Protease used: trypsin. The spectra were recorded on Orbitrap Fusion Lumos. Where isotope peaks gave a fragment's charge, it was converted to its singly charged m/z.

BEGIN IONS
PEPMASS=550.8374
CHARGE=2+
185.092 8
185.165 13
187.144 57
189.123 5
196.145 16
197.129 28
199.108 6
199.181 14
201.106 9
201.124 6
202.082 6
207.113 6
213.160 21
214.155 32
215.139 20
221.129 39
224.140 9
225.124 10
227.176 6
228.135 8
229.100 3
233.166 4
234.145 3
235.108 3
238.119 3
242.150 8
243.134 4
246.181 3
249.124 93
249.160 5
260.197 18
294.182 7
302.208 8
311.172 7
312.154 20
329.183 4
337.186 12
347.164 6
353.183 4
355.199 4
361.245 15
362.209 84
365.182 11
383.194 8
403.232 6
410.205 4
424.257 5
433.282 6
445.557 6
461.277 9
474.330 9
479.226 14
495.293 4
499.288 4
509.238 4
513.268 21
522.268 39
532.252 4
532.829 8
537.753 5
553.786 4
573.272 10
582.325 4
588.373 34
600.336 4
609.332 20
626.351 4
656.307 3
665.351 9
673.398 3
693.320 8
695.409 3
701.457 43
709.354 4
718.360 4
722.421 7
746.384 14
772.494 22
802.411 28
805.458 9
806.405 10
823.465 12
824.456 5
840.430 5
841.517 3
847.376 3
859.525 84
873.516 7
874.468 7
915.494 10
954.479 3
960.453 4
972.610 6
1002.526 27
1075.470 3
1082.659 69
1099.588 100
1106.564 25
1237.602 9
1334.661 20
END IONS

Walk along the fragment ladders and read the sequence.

The precursor appears at m/z 550.8374 with charge 2+; its neutral mass is 1099.660 Da.

y ladder, read from the C-terminal end, beginning with water plus a proton (19.018):
y2 260.197: +241.179 = a gap, perhaps K + L/I
y3 361.245: +101.048 = T
y4 474.330: +113.085 = L/I
y5 588.373: +114.043 = N
y6 701.457: +113.084 = L/I
y7 772.494: +71.037 = A
y8 859.525: +87.031 = S
y9 972.610: +113.085 = L/I
Between the last y ion and the whole peptide (MH+): 128.06 = Q

b ions in order from the N-terminus, measured from a proton (1.007):
b2 242.150: +241.143 = a gap, perhaps L/I + Q
b3 329.183: +87.033 = S

Partial sequence: QLSALNLT(241.179 Da). Leu and Ile weigh the same, so both are written L.

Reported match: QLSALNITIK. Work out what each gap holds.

Gap 241.179 -> IK (241.179)
The whole peptide comes to 1099.660 Da, against 1099.660 measured.

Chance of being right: 99%
Explained peaks: 260.197 is y2 +IK | 361.245 is y3 +T | 474.330 is y4 +I | 588.373 is y5 +N | 701.457 is y6 +L | 772.494 is y7 +A | 859.525 is y8 +S | 972.610 is y9 +L | 242.150 is b2 +QL | 329.183 is b3 +S | 841.517 is y8-18 | 224.140 is b2-18 | 225.124 is b2-17 | 311.172 is b3-18 | 312.154 is b3-17 | 383.194 is b4-17 | 495.293 is b5-18 | 609.332 is b6-18 | 722.421 is b7-18 | 823.465 is b8-18 | 824.456 is b8-17 | 214.155 is a2